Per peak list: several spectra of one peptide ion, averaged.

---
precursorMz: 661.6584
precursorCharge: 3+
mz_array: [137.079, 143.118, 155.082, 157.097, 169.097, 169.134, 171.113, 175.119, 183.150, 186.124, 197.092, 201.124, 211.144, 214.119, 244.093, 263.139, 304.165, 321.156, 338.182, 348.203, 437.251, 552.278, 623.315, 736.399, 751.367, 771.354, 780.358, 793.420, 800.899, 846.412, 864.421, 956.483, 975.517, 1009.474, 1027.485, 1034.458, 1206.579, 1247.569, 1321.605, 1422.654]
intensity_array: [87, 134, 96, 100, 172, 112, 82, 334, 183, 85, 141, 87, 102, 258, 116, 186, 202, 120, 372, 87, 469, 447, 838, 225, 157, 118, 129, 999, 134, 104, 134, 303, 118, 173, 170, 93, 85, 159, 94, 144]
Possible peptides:
  VNPIHTDSYYGLADVYR, probability 0.99
Modifications: none
Matched intensity: 82%
Residues whose order the peaks leave open: V1-N2, P3-I4
Peak labels: 793.420: y7 | 623.315: y5 | 437.251: y3 | 552.278: y4 | 338.182: y2 | 175.119: y1 | 956.483: y8 | 214.119: b2 | 736.399: y6 | 263.139: internal VY | 183.150: internal PI-CO | 1009.474: b9-H2O | 1027.485: b9 | 1247.569: b11 | 1422.654: y12 | 197.092: b2-NH3 | 143.118: internal GL-CO | 864.421: b8 | 780.358: y13++ | 321.156: y2-NH3 | 771.354: y13-H2O++ | 846.412: b8-H2O | 211.144: internal PI | 1321.605: y11 | 348.203: internal PIH | 186.124: a2 | 1206.579: y10 | 171.113: internal GL

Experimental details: The specimen is from Escherichia coli. MS2 fragmentation method: HCD.